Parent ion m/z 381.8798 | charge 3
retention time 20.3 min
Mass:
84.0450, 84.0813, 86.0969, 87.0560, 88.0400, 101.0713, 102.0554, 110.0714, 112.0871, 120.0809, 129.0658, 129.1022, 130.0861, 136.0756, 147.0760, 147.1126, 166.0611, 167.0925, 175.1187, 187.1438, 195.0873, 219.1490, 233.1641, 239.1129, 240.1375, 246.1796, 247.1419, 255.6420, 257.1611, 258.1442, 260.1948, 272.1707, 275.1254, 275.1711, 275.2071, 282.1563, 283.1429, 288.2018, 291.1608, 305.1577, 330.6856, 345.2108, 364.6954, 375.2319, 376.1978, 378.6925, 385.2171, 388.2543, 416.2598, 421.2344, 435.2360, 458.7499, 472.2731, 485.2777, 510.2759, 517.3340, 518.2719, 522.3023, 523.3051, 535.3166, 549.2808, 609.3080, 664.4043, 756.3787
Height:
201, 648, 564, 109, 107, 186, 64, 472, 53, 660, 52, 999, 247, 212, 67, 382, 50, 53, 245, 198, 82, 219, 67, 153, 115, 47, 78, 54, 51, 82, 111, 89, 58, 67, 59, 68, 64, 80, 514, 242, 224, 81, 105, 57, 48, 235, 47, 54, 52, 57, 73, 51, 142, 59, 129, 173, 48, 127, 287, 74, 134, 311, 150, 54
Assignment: VRESHFLQK [99%]
Modifications: none | Backbone bonds with an ion: 5 of 8 | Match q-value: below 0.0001 | Protein match: Protein KHNYN (KHNYN, O15037) | Position in protein: 492-500 | Organism: Homo sapiens | Neutral mass: 1142.618 Da | Residues the ladder does not order: V1-E3, S4-H5
Annotated peaks:
- 147.1126: y1
- 275.1711: y2
- 388.2543: y3
- 535.3166: y4
- 385.2171: b3
- 609.3080: b5
- 305.1577: b5(2+)
- 756.3787: b6
- 378.6925: b6(2+)
- 435.2360: b7(2+)
- 129.1022: y1-H2O
- 130.0861: y1-NH3
- 257.1611: y2-H2O
- 258.1442: y2-NH3
- 120.0809: b2-NH3(2+)
- 84.0450: immonium E-H2O
- 84.0813: immonium K-NH3
- 86.0969: immonium L/I
- 101.0713: immonium Q
- 102.0554: immonium E
- 110.0714: immonium H
- 112.0871: immonium R-NH3

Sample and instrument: Taxonomy: Homo sapiens. Sample conditions: strain: HEK293; material: cell lysate; extract: GFP-Trap affinity pull-down. The digest was prepared with trypsin. The mass spectrometer used was Q Exactive HF-X, with HCD as the fragmentation method.